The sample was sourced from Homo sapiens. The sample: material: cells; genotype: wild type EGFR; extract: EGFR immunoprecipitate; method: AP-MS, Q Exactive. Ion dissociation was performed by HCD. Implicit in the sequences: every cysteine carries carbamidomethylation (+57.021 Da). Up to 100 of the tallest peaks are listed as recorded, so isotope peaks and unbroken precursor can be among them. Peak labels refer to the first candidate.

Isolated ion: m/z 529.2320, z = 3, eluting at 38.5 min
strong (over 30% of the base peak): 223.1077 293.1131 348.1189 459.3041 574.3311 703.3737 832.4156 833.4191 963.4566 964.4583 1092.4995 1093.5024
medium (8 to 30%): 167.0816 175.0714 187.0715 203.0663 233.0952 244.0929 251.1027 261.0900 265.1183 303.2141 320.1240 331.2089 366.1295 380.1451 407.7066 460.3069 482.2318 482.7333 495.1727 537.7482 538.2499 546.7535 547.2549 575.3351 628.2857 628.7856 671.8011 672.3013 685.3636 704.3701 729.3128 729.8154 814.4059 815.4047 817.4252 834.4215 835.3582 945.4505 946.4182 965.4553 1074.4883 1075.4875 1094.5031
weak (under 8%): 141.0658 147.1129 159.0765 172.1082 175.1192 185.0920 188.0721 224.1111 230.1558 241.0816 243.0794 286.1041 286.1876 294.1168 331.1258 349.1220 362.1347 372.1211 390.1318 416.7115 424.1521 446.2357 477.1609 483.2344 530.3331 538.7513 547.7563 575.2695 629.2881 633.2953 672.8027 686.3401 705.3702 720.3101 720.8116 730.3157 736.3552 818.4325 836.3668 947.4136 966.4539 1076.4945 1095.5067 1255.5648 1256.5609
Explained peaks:
- 147.1129: y1+
- 159.0765: internal-AD-CO
- 175.0714: internal-DS-CO
- 187.0715: internal-AD
- 203.0663: internal-DS
- 223.1077: internal-SY-CO
- 224.1111: internal-SY-CO isotope
- 230.1558: y4++
- 233.0952: internal-EM-CO
- 243.0794: internal-EM-H2O
- 244.0929: b3+
- 251.1027: internal-SY
- 261.0900: internal-EM
- 265.1183: internal-YE-CO
- 286.1876: y2-NH3+
- 293.1131: internal-YE
- 294.1168: internal-YE isotope
- 303.2141: y2+
- 331.1258: b4+
- 348.1189: internal-DSY-H2O
- 349.1220: internal-DSY-H2O isotope
- 362.1347: internal-SYE-H2O
- 366.1295: internal-DSY
- 372.1211: internal-EME-H2O
- 380.1451: internal-SYE
- 390.1318: internal-EME
- 407.7066: y7-H2O++
- 416.7115: y7++
- 424.1521: internal-YEM
- 459.3041: y4+
- 460.3069: y4+ isotope
- 482.2318: y8++
- 482.7333: y8++ isotope
- 483.2344: y8++ 2nd isotope
- 495.1727: internal-DSYE
- 537.7482: y9-H2O++
- 538.2499: y9-H2O++ isotope
- 538.7513: y9-H2O++ 2nd isotope
- 546.7535: y9++
- 547.2549: y9++ isotope
- 547.7563: y9++ 2nd isotope
- 574.3311: y5+
- 575.3351: y5+ isotope
- 628.2857: y10++
- 628.7856: y10++ isotope
- 629.2881: y10++ 2nd isotope
- 671.8011: y11++
- 672.3013: y11++ isotope
- 672.8027: y11++ 2nd isotope
- 685.3636: y6-H2O+
- 686.3401: y6-NH3+
- 703.3737: y6+
- 720.3101: y12-H2O++
- 720.8116: y12-H2O++ isotope
- 729.3128: y12++
- 729.8154: y12++ isotope
- 730.3157: y12++ 2nd isotope
- 814.4059: y7-H2O+
- 815.4047: y7-H2O+ isotope
- 832.4156: y7+
- 833.4191: y7+ isotope
- 834.4215: y7+ 2nd isotope
- 945.4505: y8-H2O+
- 963.4566: y8+
- 964.4583: y8+ isotope
- 965.4553: y8+ 2nd isotope
- 966.4539: y8+ 3rd isotope
- 1074.4883: y9-H2O+
- 1075.4875: y9-H2O+ isotope
- 1076.4945: y9-H2O+ 2nd isotope
- 1092.4995: y9+
- 1093.5024: y9+ isotope
- 1094.5031: y9+ 2nd isotope
- 1095.5067: y9+ 3rd isotope
- 1255.5648: y10+
- 1256.5609: y10+ isotope
Possible sequences:
  GADSYEMEEDGVRK (confidence 0.99)
PTMs: none; Chemical formula: C64H100N18O27S; Calculated monoisotopic mass: 1584.6726 Da; Backbone bonds with an ion: 11 of 13; Source protein: Epidermal growth factor receptor (EGFR, P00533); Position in protein: 312-325; Taxon: Homo sapiens; Residues whose order the peaks leave open: G1-A2, G11-V12